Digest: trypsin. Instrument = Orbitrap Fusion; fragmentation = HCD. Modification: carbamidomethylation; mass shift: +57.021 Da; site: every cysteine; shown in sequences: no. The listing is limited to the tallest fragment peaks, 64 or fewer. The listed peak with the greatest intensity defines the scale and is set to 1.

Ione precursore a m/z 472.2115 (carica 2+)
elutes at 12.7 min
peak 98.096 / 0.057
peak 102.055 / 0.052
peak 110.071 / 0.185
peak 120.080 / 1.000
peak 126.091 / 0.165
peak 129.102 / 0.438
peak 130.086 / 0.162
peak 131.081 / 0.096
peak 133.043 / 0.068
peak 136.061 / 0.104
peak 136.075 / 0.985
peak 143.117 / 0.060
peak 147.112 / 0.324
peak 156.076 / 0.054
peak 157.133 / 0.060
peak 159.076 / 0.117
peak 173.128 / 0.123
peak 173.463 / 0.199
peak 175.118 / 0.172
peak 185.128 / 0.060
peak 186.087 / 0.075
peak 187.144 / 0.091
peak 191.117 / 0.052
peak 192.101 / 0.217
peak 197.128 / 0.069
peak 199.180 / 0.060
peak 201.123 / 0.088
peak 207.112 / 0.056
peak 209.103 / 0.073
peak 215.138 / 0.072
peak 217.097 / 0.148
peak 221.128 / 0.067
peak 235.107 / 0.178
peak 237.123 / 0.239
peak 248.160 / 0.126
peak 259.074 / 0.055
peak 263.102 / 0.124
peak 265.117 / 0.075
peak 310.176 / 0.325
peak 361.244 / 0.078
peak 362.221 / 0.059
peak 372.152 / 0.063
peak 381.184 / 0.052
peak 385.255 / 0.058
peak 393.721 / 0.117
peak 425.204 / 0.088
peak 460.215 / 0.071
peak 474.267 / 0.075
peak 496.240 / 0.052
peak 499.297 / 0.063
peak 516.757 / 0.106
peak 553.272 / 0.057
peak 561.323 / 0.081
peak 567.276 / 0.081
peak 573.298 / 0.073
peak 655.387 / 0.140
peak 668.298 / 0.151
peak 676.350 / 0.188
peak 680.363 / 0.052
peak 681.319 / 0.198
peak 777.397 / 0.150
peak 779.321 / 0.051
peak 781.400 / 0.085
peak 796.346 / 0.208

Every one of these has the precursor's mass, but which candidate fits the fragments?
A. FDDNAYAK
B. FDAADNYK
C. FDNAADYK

Candidate C. The matched b and y ions number 4 for A, 5 for B and 8 for C.

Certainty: confident
Fragment assignments: 120.08 (imm. F), 129.10 (y1-H2O), 130.09 (y1-NH3), 136.08 (imm. Y), 147.11 (y1), 186.09 (internal-NA), 235.11 (a2), 263.10 (b2), 310.18 (y2), 372.15 (internal-DNAA), 425.20 (y3), 496.24 (y4), 567.28 (y5), 681.32 (y6), 779.32 (y7-NH3), 796.35 (y7)